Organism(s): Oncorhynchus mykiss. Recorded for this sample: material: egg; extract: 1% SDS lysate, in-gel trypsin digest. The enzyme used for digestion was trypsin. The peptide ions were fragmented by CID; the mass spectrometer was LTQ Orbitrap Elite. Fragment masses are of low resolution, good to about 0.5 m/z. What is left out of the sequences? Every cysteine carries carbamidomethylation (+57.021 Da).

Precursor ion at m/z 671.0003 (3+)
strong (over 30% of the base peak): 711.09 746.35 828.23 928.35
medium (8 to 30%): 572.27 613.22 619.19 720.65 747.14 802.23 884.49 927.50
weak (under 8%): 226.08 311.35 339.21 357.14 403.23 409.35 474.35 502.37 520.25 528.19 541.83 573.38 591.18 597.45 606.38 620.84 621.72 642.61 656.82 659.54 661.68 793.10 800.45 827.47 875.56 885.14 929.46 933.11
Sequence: GVSLYAPSHGLQ[+0.9840]EVYFDK, probability 0.99
Mods: deamidation on Q12; Mass error: +2.8 ppm; Intensity explained: 80%; Backbone bonds with an ion: 9 of 17; Precursor neutral mass: 2009.979 Da
Peak assignments: {"409.35": "y(3)", "572.27": "y(4)", "800.45": "y(6)", "711.09": "y(12)++", "746.35": "y(13)++", "828.23": "y(14)++", "884.49": "y(15)++", "928.35": "y(16)++", "520.25": "b(5)", "591.18": "b(6)", "606.38": "b(12)++", "720.65": "b(14)++", "802.23": "b(15)++", "933.11": "b(17)++", "339.21": "b(4)-H2O", "502.37": "b(5)-H2O", "597.45": "b(12)-H2O++", "619.19": "y(16)+++ or y(10)++"}